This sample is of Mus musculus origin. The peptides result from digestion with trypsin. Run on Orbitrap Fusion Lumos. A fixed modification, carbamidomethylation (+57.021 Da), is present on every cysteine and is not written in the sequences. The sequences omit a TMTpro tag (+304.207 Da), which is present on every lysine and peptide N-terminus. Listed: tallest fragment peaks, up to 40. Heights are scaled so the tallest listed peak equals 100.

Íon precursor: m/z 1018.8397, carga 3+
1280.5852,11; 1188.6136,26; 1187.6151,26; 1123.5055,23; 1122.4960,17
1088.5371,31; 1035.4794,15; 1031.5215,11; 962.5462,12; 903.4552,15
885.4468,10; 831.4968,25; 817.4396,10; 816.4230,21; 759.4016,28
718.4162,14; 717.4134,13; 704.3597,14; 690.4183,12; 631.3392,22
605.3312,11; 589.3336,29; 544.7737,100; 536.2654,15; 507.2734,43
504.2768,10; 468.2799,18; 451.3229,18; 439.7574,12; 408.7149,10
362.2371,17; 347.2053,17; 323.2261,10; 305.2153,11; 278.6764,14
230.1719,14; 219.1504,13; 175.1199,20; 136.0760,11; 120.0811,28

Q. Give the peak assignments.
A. y1 175.1199 | y3 347.2053 | y5 589.3336 | y6 704.3597 | y10 1122.4960 | b1 468.2799 | b2 631.3392 | b3 759.4016 | b4 816.4230 | b5 903.4552 | b6 1031.5215 | b7 1088.5371 | b8 1187.6151 | b5-H2O 885.4468 | imm F 120.0811 | imm Y 136.0760 | tag ion 305.2153 | y10 isotope 1123.5055 | b8 isotope 1188.6136

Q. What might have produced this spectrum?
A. YYQGSQGVIFVLDSASSEDDLETAR
How sure: near certain, 99%

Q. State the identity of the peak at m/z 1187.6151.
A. For m/z 1187.6151, the assignment is b8: the first 8 residues (YYQGSQGV), charge 1+.